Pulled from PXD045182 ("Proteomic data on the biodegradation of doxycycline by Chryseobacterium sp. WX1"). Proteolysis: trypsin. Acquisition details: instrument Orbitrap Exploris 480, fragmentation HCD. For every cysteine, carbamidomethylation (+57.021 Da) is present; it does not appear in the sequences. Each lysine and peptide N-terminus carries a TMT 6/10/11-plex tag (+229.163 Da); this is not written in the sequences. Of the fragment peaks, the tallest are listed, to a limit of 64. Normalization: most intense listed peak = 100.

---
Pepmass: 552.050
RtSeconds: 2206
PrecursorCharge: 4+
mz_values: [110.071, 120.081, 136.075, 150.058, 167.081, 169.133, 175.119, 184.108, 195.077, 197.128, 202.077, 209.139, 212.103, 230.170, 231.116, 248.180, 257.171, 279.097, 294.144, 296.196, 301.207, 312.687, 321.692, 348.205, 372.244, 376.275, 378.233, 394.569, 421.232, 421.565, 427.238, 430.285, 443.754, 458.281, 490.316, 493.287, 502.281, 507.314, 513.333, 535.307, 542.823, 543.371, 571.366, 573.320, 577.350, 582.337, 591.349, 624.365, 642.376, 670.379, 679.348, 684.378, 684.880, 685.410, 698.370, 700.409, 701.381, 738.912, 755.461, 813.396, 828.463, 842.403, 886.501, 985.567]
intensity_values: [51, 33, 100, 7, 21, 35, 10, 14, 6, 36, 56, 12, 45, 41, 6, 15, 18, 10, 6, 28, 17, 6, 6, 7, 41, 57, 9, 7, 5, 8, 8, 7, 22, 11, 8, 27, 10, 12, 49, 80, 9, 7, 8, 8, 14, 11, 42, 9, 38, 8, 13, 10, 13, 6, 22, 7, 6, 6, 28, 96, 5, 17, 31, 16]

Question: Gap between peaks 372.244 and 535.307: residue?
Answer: The residue matching the gap of 163.063 is tyrosine (Y), residue mass 163.063.

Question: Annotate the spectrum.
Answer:
- y1, 376.275
- y2, 513.333
- y2(2+), 257.171
- y3, 642.376
- y3(2+), 321.692
- y4, 755.461
- y4(2+), 378.233
- y5, 886.501
- y5(2+), 443.754
- y6, 985.567
- y6(2+), 493.287
- y7(2+), 542.823
- y8(2+), 591.349
- y8(3+), 394.569
- b1, 301.207
- b2, 372.244
- b3, 535.307
- b4, 698.370
- b5, 813.396
- y3-18, 624.365
- y3-18(2+), 312.687
- a3, 507.314
- a4, 670.379
- int(PV-28), 169.133
- int(PN-28), 184.108
- int(PV), 197.128
- int(PN), 212.103
- int(VM), 231.116
- int(YD), 279.097
- int(PVV), 296.196
- int(PVVM), 427.238
- imm. H, 110.071
- imm. Y, 136.075
- cleaved tag, 230.170

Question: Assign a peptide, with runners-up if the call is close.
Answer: AAYYDPNPVVMLEHK, 99%

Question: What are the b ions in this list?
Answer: b1, b2, b3, b4 and b5.

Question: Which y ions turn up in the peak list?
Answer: y1, y2, y3, y4, y5, y6, y7 and y8.